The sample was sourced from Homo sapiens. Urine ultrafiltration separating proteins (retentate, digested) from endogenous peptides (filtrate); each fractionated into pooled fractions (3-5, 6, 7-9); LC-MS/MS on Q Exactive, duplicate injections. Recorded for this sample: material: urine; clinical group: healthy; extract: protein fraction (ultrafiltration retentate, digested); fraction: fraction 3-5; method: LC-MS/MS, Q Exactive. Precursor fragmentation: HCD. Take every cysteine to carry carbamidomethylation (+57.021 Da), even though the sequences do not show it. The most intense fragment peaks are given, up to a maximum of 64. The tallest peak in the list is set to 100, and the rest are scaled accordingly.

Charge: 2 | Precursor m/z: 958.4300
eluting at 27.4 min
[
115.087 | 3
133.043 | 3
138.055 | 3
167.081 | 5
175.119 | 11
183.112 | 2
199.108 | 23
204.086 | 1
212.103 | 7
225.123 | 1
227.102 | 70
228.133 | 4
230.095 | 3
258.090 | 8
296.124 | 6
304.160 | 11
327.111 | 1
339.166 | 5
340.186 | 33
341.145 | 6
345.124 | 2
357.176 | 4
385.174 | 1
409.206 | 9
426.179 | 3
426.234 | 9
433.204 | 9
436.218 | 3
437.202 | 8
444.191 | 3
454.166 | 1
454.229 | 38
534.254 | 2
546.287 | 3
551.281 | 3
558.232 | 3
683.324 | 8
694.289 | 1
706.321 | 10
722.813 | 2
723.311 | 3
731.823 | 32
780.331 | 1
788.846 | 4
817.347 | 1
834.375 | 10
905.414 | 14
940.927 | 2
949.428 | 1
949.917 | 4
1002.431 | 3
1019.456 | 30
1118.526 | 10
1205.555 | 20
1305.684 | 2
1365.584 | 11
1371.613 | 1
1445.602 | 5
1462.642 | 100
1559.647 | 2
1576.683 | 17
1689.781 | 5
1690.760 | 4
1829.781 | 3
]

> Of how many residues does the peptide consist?
Residue count: 16.

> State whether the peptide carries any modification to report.
None to report.

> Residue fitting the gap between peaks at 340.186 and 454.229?
Peak-to-peak difference 114.043; matches asparagine (N), residue mass 114.043.

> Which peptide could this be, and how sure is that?
PELNPCSVNAQCIEER - 0.90

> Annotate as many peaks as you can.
{"y1": 175.119, "y2": 304.160, "y3": 433.204, "y4": 546.287, "y5": 706.321, "y6": 834.375, "y7": 905.414, "y8": 1019.456, "y9": 1118.526, "y10": 1205.555, "y11": 1365.584, "y12": 1462.642, "y12++": 731.823, "y13": 1576.683, "y13++": 788.846, "y14": 1689.781, "b2": 227.102, "b3": 340.186, "b4": 454.229, "b5": 551.281, "y6-NH3": 817.347, "y8-NH3": 1002.431, "y12-NH3": 1445.602, "y12-H2O++": 722.813, "y12-NH3++": 723.311, "y13-NH3": 1559.647, "b4-H2O": 436.218, "b4-NH3": 437.202, "b5-NH3": 534.254, "b6-NH3": 694.289, "b7-H2O": 780.331, "a2": 199.108, "a4": 426.234, "precursor-H2O++": 949.428, "precursor-NH3++": 949.917, "internal NP": 212.103, "internal LN": 228.133, "internal PC-CO": 230.095, "internal PC": 258.090, "internal PCS-H2O": 327.111, "internal ELN-H2O": 339.166, "internal PCS": 345.124, "internal ELN": 357.176, "internal PCSV": 444.191, "internal PCSVN": 558.232, "imm(C(cam))": 133.043}

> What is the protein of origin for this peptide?
Thrombospondin-4 (THBS4, P35443), residues 427 to 442.

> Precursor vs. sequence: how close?
The deviation from the calculated m/z of 958.4355 is -5.7 ppm.

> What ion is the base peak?
The ion at m/z 1462.642 is y12, corresponding to the last 12 residues (PCSVNAQCIEER), charge 1+.

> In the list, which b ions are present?
b2, b3, b4 and b5.